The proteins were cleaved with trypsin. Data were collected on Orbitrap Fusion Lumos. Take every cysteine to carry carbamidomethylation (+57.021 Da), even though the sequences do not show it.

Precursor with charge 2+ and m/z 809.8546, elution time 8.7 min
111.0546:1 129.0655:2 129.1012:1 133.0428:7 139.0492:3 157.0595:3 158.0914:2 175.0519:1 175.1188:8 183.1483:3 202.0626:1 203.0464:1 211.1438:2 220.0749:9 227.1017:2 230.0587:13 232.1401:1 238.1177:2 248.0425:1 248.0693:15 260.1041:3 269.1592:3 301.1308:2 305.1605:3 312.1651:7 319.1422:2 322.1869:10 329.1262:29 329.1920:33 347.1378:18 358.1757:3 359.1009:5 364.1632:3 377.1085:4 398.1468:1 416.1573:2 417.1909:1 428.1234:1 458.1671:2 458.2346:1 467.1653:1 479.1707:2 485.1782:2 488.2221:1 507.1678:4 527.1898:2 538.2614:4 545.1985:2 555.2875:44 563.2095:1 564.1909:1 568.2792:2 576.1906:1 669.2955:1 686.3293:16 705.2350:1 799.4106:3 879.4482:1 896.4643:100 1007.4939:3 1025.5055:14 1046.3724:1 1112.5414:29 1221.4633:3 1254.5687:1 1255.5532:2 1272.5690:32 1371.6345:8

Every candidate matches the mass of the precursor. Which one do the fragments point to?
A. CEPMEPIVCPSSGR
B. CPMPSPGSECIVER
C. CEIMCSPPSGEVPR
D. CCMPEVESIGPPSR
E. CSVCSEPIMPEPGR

It is E, CSVCSEPIMPEPGR.

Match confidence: firm
Peak annotations:
133.0428	a1
158.0914	y1-NH3
175.1188	y1
183.1483	int(PI-CO)
211.1438	int(PI)
220.0749	a2
227.1017	int(EP)
230.0587	b2-H2O
232.1401	y2
248.0693	b2
260.1041	int(VC)
312.1651	y3-NH3
319.1422	a3
329.1262	b3-H2O
329.1920	y3
347.1378	b3
458.2346	y4
479.1707	a4
507.1678	b4
538.2614	y5-NH3
555.2875	y5
568.2792	int(PIMPE)
576.1906	b5-H2O
669.2955	y6-NH3
686.3293	y6
705.2350	b6-H2O
799.4106	y7
896.4643	y8
1007.4939	y9-H2O
1025.5055	y9
1112.5414	y10
1254.5687	y11-H2O
1255.5532	y11-NH3
1272.5690	y11
1371.6345	y12